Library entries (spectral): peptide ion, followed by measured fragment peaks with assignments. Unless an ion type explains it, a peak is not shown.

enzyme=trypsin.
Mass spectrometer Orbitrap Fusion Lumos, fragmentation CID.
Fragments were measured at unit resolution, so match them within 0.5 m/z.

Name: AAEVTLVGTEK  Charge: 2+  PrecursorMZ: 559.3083
272.1  22% b3
276.1  4% y2
343.1  9% a4
359.0  7% y3-H2O
371.1  38% b4
377.1  37% y3
416.0  5% y4-H2O
434.1  100% y4
435.0  4% y4 M+1
454.1  6% b5-H2O
472.1  27% b5
488.2  26% y9 2+
533.1  58% y5
550.1  63% precursor-H2O 2+
567.2  15% b6-H2O
585.1  34% b6
646.2  42% y6
666.1  11% b7-H2O
684.1  57% b7
723.1  7% b8-H2O
741.2  33% b8
747.2  99% y7
842.2  4% b9
846.3  42% y8
971.3  5% b10
975.4  22% y9
Confidence: 0.99